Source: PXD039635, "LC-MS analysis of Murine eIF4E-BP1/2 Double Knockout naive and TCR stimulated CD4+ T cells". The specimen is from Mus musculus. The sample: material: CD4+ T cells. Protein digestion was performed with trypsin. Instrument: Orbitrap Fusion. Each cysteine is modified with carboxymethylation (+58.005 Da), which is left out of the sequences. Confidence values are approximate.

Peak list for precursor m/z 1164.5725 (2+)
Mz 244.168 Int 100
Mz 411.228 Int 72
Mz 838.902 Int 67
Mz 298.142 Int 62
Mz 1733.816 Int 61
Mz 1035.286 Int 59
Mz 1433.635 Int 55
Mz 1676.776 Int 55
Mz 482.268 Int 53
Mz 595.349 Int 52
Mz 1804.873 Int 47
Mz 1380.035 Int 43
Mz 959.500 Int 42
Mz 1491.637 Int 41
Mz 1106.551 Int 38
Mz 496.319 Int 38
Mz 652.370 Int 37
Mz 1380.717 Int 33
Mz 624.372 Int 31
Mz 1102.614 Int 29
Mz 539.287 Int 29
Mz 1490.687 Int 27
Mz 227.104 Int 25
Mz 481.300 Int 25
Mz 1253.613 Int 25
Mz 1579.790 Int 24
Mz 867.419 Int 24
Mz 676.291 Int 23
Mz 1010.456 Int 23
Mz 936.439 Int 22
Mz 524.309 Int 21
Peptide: IPEALAGPPNDFGLFLSDDDPK 90%
Modified residues: none; Formula: C106H158N24O35; Calculated monoisotopic mass: 2327.1321 Da; Matched intensity: 69%; Backbone bonds with an ion: 9 of 21; Protein's organism: Mus musculus; Measured neutral mass: 2327.130 Da; Order taken from the database: I1-A4, P8-D11, G13-L14, F15-L16, S17-D20, P21-K22
Ions assigned:
244.168	y2
676.291	y6
936.439	y8
1106.551	y10
1253.613	y11
1676.776	y15
838.902	y15^2
1733.816	y16
867.419	y16^2
1804.873	y17
411.228	b4
524.309	b5
595.349	b6
652.370	b7
496.319	a5
624.372	a7
227.104	int(PE)
298.142	int(PEA)
482.268	int(PEALA)
539.287	int(PEALAG)